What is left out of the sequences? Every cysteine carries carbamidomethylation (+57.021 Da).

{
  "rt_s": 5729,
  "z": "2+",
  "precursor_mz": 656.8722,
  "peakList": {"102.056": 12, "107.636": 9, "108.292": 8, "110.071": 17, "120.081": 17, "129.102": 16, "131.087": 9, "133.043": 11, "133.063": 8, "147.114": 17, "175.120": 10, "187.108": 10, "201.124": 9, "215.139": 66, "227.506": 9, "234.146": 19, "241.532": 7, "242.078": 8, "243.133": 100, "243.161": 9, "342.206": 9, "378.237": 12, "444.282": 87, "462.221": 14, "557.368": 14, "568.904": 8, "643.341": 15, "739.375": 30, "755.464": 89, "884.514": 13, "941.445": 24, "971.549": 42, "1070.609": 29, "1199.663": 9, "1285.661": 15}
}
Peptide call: LEVSEPTLPISK
ID confidence: 0.99
PTMs: none
Monoisotopic mass: 1311.7286 Da
Error: +1.0 ppm
Share of listed intensity explained: 71%
Cleavages seen: 9 of 11
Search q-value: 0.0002
Protein: Peroxisomal biogenesis factor 8 (PEX8, P53248)
Species: Saccharomyces cerevisiae
Fragment annotation:
m/z 147.114: y1
m/z 234.146: y2
m/z 444.282: y4
m/z 557.368: y5
m/z 755.464: y7
m/z 378.237: y7^2
m/z 884.514: y8
m/z 971.549: y9
m/z 1070.609: y10
m/z 1199.663: y11
m/z 243.133: b2
m/z 342.206: b3
m/z 129.102: y1-H2O
m/z 215.139: a2
m/z 187.108: internal VS
m/z 201.124: internal IS
m/z 102.056: Imm-E

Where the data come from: Sample from Saccharomyces cerevisiae. Digest: trypsin. Instrument = Orbitrap Exploris 480.